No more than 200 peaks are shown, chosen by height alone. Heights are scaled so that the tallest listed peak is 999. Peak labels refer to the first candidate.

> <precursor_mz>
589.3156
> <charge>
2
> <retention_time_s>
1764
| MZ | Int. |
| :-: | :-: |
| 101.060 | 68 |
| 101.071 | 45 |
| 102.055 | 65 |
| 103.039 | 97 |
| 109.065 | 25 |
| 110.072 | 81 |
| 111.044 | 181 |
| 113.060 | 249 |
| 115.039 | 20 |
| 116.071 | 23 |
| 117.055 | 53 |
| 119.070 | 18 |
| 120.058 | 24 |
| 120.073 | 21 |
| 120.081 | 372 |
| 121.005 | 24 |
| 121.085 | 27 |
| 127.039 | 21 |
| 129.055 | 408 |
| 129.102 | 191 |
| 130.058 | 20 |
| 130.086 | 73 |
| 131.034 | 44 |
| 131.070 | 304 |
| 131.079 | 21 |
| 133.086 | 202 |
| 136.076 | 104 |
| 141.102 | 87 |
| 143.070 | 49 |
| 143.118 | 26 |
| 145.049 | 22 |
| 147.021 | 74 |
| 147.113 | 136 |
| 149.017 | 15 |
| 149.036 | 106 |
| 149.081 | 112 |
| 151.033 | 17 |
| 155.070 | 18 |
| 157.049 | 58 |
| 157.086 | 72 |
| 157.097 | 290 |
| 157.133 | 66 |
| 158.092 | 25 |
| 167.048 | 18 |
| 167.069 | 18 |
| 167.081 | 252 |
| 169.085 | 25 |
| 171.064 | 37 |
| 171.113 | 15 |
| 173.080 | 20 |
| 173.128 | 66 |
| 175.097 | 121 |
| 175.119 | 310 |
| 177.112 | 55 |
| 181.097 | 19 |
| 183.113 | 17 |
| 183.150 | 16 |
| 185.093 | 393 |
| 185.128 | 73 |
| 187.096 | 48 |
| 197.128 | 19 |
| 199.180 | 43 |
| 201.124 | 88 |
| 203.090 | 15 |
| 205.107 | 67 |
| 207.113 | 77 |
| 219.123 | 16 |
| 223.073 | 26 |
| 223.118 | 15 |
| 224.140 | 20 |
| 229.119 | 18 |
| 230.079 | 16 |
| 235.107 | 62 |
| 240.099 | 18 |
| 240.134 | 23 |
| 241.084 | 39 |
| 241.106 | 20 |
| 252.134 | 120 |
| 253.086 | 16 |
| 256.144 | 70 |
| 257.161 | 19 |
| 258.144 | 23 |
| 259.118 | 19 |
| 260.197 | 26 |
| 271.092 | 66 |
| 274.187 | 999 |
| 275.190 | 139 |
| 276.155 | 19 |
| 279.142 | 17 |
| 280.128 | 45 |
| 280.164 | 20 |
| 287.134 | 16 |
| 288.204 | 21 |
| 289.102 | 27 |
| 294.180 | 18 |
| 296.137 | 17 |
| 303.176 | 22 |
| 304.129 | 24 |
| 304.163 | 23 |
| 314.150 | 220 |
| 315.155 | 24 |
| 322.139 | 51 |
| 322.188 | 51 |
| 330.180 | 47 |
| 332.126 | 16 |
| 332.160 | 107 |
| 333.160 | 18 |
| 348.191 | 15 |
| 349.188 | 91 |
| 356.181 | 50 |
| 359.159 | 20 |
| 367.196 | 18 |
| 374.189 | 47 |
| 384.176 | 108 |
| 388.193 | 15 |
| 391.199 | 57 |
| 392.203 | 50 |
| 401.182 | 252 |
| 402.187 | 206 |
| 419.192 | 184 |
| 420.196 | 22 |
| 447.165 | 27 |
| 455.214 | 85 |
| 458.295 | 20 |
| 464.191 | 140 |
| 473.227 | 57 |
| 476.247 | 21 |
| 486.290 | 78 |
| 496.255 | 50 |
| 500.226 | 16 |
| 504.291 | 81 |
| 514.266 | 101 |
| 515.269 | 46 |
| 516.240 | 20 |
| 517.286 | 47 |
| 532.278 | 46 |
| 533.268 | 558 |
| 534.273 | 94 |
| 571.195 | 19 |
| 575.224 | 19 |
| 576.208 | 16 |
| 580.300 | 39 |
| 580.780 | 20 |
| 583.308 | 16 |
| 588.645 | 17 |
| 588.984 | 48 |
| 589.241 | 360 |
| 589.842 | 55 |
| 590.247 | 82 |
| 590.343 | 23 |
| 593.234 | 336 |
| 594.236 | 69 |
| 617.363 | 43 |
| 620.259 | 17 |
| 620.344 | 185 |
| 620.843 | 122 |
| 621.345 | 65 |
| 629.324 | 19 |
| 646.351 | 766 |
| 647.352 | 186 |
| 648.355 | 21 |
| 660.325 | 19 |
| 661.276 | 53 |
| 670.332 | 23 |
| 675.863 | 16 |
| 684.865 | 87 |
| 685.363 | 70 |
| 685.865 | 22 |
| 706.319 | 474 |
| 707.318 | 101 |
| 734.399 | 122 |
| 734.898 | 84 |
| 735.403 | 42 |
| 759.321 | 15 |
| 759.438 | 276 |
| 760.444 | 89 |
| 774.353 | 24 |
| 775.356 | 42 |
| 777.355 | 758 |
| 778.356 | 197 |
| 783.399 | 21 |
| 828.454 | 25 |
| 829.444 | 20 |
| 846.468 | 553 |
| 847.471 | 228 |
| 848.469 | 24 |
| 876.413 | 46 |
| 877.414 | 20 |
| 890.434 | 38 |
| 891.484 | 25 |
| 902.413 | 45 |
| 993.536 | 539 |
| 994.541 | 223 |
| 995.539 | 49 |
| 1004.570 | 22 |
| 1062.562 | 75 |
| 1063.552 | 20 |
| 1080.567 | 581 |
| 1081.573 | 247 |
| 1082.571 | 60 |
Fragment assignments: 175.119 (y1) | 274.187 (y2) | 476.247 (y4) | 533.268 (y5) | 646.351 (y6) | 759.438 (y7) | 846.468 (y8) | 993.536 (y9) | 1080.567 (y10) | 185.093 (b2) | 332.160 (b3) | 419.192 (b4) | 532.278 (b5) | 158.092 (y1-NH3) | 257.161 (y2-NH3) | 516.240 (y5-NH3) | 629.324 (y6-NH3) | 828.454 (y8-H2O) | 829.444 (y8-NH3) | 1062.562 (y10-H2O) | 167.081 (b2-H2O) | 314.150 (b3-H2O) | 401.182 (b4-H2O) | 514.266 (b5-H2O) | 157.097 (a2) | 304.163 (a3) | 391.199 (a4) | 143.118 (int LG-CO) | 171.113 (int LG) | 173.128 (int SI-CO) | 183.113 (int SI-H2O) | 201.124 (int SI) | 207.113 (int SF-CO) | 235.107 (int SF) | 240.134 (int LGS-H2O) | 258.144 (int LGS) | 304.129 (int SFS-H2O) | 322.139 (int SFS) | 330.180 (int FSI-H2O) | 348.191 (int FSI) | 120.081 (imm. F) | 121.085 (imm. F isotope) | 275.190 (y2 isotope) | 315.155 (b3-H2O isotope) | 333.160 (b3 isotope) | 420.196 (b4 isotope) | 515.269 (b5-H2O isotope) | 534.273 (y5 isotope) | 647.352 (y6 isotope) | 648.355 (y6 2nd isotope) | 760.444 (y7 isotope) | 847.471 (y8 isotope) | 848.469 (y8 2nd isotope) | 994.541 (y9 isotope) | 995.539 (y9 2nd isotope) | 1081.573 (y10 isotope) | 1082.571 (y10 2nd isotope)
Candidate peptides: {"PSFSILGSDVR": 0.99}
Mods: none
Formula: C52H84N14O17
Monoisotopic mass: 1176.6139 Da
Error: +2.3 ppm
Cleavages seen: 9 of 10
From protein: Apolipoprotein B-100 (APOB, P04114)
Species: Homo sapiens

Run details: organism=Homo sapiens. Sample conditions: material: high density lipoprotein (HDL) particles; clinical group: chronic heart failure, NYHA class IIIb; fraction: SCX salt step 50 mM; method: 2D SCX/RP LC-MS/MS, Q Exactive. Method used for fragmentation: HCD.